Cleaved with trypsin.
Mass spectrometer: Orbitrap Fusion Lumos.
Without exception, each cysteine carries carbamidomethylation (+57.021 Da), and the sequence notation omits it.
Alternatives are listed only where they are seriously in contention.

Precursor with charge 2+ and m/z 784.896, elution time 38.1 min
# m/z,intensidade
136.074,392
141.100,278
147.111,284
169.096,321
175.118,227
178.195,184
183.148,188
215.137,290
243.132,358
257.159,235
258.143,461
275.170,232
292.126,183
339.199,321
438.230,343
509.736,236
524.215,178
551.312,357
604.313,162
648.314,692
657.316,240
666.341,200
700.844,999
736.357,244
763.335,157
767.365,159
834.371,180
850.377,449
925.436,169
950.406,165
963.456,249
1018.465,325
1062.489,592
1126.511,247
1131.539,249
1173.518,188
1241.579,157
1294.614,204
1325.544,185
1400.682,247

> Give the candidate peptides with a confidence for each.
1) PAPLQHQMDIYQK: confident

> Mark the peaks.
136.074 [immonium Y], 141.100 [a2], 147.111 [y1], 169.096 [b2], 257.159 [y2-H2O], 258.143 [y2-NH3], 275.170 [y2], 292.126 [internal YQ], 339.199 [internal PLQ], 438.230 [y3], 509.736 [b9++], 551.312 [y4], 604.313 [internal PLQHQ], 666.341 [y5], 700.844 [y11++], 736.357 [y12++], 925.436 [y7], 1018.465 [b9], 1062.489 [y8], 1131.539 [b10], 1173.518 [y9-NH3], 1294.614 [b11], 1400.682 [y11]

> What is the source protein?
Transketolase (TKT, P29401), residues 192 to 204.

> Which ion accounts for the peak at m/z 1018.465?
The peak at m/z 1018.465 is the ion b9, which here means the first 9 residues (PAPLQHQMD), charge 1+.

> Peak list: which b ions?
b2, b9, b10 and b11.

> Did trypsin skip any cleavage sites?
Zero.